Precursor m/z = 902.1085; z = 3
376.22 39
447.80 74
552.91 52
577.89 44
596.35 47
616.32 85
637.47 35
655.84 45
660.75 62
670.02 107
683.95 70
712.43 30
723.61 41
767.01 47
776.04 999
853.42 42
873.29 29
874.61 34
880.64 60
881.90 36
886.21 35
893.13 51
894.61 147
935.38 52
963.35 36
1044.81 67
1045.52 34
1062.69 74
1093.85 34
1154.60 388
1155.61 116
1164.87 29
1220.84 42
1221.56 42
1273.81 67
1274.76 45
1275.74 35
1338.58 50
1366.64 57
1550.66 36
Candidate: [TMT6plex]-DRDYPVESFPDPYPC[Carbamidomethyl]FNK[TMT6plex]
Estimated confidence: 0.99
Alternatives: none found
Chemical formula: C118[13C]8H180N26[15N]2O36S | Monoisotopic mass: 2703.3045 Da | Matched intensity: 70% | Protein match: Regulator of V-ATPase in vacuolar membrane protein 1 (RAV1, P47104) | Protein's organism: Saccharomyces cerevisiae | Observed mass: 2703.304 Da
Identified fragments:
376.22 39 y1
447.80 74 y5^2+
552.91 52 b7^2+
577.89 44 y7^2+
596.35 47 b8^2+
616.32 85 b3
637.47 35 y3
655.84 45 ?
660.75 62 ?
670.02 107 b9^2+
683.95 70 y9^2+
712.43 30 ?
723.61 41 ?
767.01 47 b11-H2O^2+
776.04 999 b11^2+
853.42 42 ?
873.29 29 ?
874.61 34 ?
880.64 60 ?
881.90 36 ?
886.21 35 ?
893.13 51 ?
894.61 147 y5
935.38 52 ?
963.35 36 ?
1044.81 67 ?
1045.52 34 ?
1062.69 74 ?
1093.85 34 ?
1154.60 388 y7
1155.61 116 y7 M+1
1164.87 29 ?
1220.84 42 ?
1221.56 42 ?
1273.81 67 ?
1274.76 45 ?
1275.74 35 ?
1338.58 50 b9
1366.64 57 y9
1550.66 36 b11

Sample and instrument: The sample under study is from Saccharomyces cerevisiae. Sample conditions: run type: fraction series; method: TMT 2-plex, multinotch SPS-MS3, Orbitrap Fusion; fraction: super-fraction 12. The fragment scans are low resolution (about ±0.5 m/z).